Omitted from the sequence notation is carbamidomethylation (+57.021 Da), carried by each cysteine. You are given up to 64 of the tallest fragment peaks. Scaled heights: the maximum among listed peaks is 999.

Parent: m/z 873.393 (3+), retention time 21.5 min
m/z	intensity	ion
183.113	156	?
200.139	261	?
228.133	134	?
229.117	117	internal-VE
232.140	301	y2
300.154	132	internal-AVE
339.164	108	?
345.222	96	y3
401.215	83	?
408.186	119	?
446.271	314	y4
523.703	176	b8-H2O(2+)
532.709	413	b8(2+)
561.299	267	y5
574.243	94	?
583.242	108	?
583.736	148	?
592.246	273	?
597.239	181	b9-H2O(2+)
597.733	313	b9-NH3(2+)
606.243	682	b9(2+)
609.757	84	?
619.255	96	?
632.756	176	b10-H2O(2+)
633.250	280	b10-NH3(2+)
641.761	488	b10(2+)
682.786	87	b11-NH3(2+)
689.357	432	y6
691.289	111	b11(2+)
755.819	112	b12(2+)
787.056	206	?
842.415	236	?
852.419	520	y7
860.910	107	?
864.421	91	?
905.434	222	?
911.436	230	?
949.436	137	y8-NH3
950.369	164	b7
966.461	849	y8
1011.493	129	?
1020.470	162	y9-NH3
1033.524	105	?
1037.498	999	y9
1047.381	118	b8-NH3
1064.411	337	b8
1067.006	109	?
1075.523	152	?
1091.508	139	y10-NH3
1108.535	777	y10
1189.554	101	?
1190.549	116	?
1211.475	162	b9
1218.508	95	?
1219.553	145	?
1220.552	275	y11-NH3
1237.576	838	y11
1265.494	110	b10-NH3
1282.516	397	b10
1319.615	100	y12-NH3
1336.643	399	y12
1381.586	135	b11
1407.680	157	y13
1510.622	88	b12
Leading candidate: QMREM[Oxidation]EENFAVEAANYQDTIGR
ID confidence: tentative
Other candidates: QM[Oxidation]REMEENFAVEAANYQDTIGR (tentative)

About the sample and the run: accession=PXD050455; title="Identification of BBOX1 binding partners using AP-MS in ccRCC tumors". Source organism: Homo sapiens. Experimental condition: material: cell-derived xenograft tumor; extract: HA-agarose immunoprecipitate, tryptic digest. Enzymatic digestion was performed using trypsin. Instrument: Q Exactive HF, HCD.